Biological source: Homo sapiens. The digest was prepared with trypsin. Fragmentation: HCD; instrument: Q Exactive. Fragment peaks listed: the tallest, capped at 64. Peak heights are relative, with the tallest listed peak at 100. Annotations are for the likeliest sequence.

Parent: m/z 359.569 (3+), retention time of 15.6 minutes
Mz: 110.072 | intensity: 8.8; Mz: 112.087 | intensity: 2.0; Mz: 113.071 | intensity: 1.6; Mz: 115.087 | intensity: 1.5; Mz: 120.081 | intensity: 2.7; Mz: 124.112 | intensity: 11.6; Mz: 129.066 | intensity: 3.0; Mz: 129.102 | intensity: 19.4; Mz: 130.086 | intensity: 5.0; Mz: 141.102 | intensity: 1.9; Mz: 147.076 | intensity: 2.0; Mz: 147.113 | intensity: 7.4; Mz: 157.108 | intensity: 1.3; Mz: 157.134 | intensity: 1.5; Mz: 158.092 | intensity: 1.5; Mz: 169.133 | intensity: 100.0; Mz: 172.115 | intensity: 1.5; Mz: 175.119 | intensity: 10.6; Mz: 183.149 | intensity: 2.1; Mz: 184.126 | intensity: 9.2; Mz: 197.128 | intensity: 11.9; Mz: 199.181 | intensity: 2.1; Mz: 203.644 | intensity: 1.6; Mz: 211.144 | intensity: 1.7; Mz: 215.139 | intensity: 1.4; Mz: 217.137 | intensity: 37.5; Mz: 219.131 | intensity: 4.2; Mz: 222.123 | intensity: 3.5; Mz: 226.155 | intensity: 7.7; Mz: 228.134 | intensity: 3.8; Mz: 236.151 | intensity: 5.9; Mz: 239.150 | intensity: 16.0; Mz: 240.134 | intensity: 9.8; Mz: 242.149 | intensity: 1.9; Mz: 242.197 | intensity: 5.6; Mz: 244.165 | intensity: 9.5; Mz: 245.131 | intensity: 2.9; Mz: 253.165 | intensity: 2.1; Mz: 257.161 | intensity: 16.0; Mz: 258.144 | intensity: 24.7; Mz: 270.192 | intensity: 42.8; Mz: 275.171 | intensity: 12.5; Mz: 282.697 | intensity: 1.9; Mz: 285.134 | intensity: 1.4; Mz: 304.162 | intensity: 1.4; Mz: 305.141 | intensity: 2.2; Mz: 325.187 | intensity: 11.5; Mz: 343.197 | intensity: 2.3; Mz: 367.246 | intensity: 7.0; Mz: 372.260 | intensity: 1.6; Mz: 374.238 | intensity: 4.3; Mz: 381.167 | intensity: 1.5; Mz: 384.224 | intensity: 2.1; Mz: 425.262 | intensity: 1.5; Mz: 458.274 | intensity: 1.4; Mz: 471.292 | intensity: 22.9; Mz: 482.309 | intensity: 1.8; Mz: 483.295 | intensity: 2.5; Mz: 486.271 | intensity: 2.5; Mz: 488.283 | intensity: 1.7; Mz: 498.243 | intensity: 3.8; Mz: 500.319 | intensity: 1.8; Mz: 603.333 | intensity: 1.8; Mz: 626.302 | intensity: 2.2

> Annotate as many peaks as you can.
147.113  y_1
244.165  y_2
372.260  y_3
500.319  y_4
270.192  b_2
367.246  b_3
184.126  b_3^2
129.102  y_1-H2O
130.086  y_1-NH3
226.155  y_2-H2O
482.309  y_4-H2O
483.295  y_4-NH3
242.149  y_4-NH3^2
253.165  b_2-NH3
175.119  b_3-H2O^2
242.197  a_2
112.087  imm(R-NH3)

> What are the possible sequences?
1. RLPPIQKPK (confidence 99%)